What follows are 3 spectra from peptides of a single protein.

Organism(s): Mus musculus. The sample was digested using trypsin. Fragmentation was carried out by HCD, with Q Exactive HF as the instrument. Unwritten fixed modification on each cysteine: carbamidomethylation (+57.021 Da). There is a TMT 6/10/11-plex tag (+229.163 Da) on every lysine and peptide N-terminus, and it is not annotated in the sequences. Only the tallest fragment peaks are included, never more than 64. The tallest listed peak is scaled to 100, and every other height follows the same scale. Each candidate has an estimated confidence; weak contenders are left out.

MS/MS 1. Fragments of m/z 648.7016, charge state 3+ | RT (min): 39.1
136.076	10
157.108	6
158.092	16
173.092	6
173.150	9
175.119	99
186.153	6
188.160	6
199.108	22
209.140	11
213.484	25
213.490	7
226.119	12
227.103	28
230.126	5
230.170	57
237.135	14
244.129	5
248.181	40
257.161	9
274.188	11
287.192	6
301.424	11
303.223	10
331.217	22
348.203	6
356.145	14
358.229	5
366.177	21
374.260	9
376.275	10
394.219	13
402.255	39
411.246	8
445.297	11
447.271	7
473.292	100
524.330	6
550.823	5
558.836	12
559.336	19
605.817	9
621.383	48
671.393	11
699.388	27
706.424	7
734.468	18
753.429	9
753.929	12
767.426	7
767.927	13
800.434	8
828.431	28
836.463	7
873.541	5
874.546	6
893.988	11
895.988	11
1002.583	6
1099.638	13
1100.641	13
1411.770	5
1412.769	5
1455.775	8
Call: TAAPEEPERLPLHVR
Assignment confidence: firm
Alternative assignments: none found
Ion assignments:
ion	m/z
y1	175.119
y2	274.188
y3	411.246
y4	524.330
y5	621.383
y6	734.468
y9++	558.836
b1	331.217
b2	402.255
b3	473.292
b5	699.388
b6	828.431
b9++	605.817
b12++	767.426
y1-H2O	157.108
y1-NH3	158.092
y2-NH3	257.161
y3-NH3	394.219
y7-NH3	873.541
y8-NH3	1002.583
y9-NH3	1099.638
a1	303.223
a2	374.260
a3	445.297
a5	671.393
a6	800.434
PE-CO internal	199.108
HV-CO internal	209.140
PE internal	227.103
HV internal	237.135
PLH internal	348.203
PEE internal	356.145
PLHV internal	447.271
PERLPL internal	706.424
tag ion	230.170
y7-NH3 isotope	874.546
y9-NH3 isotope	1100.641

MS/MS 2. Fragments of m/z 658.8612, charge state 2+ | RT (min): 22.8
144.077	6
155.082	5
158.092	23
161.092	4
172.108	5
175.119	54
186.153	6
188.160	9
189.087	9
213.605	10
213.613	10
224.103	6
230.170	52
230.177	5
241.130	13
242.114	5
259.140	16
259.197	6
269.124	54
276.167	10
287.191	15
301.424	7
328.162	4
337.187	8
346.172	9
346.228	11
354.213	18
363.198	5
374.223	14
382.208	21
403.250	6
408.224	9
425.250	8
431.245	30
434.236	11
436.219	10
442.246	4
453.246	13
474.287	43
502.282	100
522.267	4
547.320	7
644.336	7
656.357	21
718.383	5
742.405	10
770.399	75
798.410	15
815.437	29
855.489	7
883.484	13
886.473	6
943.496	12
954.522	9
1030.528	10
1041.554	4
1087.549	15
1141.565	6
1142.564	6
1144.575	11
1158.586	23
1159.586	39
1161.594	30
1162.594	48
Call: GSGAPGNLASTR
Assignment confidence: firm
Alternative assignments: none found
Ion assignments:
ion	m/z
y1	175.119
y2	276.167
y3	363.198
y4	434.236
y5	547.320
y7	718.383
y8	815.437
y8++	408.224
y9	886.473
y10	943.496
y11	1030.528
b1	287.191
b2	374.223
b3	431.245
b4	502.282
b6	656.357
b7	770.399
b8	883.484
b9	954.522
b10	1041.554
y1-NH3	158.092
y2-NH3	259.140
y3-NH3	346.172
y6-NH3	644.336
y8-NH3	798.410
a1	259.197
a2	346.228
a3	403.250
a4	474.287
a7	742.405
a8	855.489
PG internal	155.082
ST-CO internal	161.092
ST internal	189.087
PGN internal	269.124
PGNL internal	382.208
PGNLA internal	453.246
tag ion	230.170

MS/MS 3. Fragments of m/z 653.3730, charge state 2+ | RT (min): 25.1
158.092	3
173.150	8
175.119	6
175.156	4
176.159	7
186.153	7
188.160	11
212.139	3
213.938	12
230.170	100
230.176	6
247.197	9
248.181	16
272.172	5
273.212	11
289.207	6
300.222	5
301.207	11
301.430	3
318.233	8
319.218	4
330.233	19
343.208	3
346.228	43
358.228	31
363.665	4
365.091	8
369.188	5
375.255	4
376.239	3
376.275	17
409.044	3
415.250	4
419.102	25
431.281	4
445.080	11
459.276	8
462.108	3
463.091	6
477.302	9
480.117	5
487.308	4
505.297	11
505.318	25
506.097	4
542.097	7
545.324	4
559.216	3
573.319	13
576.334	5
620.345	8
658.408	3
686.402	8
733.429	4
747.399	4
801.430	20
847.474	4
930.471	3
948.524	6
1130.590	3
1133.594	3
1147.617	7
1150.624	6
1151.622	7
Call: QTNLDEK
Assignment confidence: firm
Alternative assignments: none found
Ion assignments:
ion	m/z
y1	376.275
y2	505.318
y3	620.345
y4	733.429
y5	847.474
y6	948.524
b1	358.228
b2	459.276
b3	573.319
b4	686.402
b5	801.430
b6	930.471
y2-H2O	487.308
a1	330.233
a2	431.281
a3	545.324
a4	658.408
tag ion	230.170

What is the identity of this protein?
SH3 and multiple ankyrin repeat domains protein 1 (Shank1, D3YZU1).